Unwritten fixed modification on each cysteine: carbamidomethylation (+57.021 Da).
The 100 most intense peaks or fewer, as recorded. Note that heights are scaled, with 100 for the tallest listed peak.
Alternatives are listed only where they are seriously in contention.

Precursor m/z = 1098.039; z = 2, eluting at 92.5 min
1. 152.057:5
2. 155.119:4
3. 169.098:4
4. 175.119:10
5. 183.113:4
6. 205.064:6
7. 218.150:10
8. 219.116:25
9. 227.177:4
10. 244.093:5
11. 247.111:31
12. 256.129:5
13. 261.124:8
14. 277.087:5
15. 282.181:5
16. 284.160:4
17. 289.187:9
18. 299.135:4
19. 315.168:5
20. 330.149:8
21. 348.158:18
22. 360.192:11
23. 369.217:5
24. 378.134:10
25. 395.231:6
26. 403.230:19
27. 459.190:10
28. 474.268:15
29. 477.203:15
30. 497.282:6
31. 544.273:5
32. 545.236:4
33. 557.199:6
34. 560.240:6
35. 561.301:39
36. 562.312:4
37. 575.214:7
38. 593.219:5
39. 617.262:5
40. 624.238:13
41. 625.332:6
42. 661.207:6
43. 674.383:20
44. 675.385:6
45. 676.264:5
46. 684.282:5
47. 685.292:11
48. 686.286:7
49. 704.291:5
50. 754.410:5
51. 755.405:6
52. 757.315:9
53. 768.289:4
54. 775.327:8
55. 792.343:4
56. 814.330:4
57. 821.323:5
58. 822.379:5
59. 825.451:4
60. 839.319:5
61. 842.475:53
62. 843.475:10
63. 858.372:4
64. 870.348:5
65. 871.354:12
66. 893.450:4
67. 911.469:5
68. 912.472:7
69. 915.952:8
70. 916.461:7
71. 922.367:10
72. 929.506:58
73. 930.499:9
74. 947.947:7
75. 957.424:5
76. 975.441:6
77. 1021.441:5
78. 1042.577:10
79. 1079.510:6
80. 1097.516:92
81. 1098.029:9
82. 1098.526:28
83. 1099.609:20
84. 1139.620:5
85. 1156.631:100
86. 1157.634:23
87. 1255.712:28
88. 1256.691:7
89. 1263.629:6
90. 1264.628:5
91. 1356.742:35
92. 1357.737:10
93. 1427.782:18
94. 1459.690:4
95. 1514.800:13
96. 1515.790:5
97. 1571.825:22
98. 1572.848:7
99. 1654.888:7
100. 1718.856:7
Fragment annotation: 1156.631 y13, 929.506 y10, 842.475 y9, 561.301 y6, 1356.742 y15, 247.111 b2, 1255.712 y14, 219.116 a2, 1157.634 y13 isotope, 1571.825 y18, 674.383 y7, 403.230 y4, 348.158 b3, 1427.782 y16, 477.203 b4, 474.268 y5, 624.238 b5, 1514.800 y17, 459.190 b4-H2O, 218.150 y2, 378.134 int(TEM(ox)), 922.367 b9-H2O, 1357.737 y15 isotope, 843.475 y9 isotope, 1042.577 y11, 289.187 y3, 330.149 b3-H2O, 915.952 y20-NH3++, 775.327 b8-CH4SO, 912.472 y10-NH3, 916.461 y20-NH3++ isotope, 1718.856 y19, 205.064 int(M(ox)G), 560.240 b5-CH4SO, 675.385 y7 isotope, 975.441 b10-CH4SO, 1139.620 y13-NH3, 1021.441 b10-H2O, 544.273 y6-NH3, 315.168 int(TVGG), 704.291 b7-CH4SO, 256.129 int(SPA), 282.181 int(PAL), 839.319 b8, 277.087 int(EM(ox)), 821.323 b8-H2O, 617.262 b6-CH4SO, 183.113 b2-CH4SO, 169.098 int(PA), 825.451 y9-NH3, 768.289 b7, 284.160 b3-CH4SO
Candidate: M(ox)VTEM(ox)GSATVGGISPALSANAAK
Certainty: high
Runners-up: n/a
PTMs: oxidation on M1 and oxidation on M5 | Formula: C90H155N25O34S2 | Calculated mass: 2194.0610 Da | Cleavages seen: 18 of 22

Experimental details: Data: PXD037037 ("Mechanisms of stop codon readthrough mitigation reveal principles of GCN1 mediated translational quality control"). Species in the dataset: Caenorhabditis elegans and Homo sapiens. The digesting enzyme was trypsin. Instrument and fragmentation method: Q Exactive HF, HCD.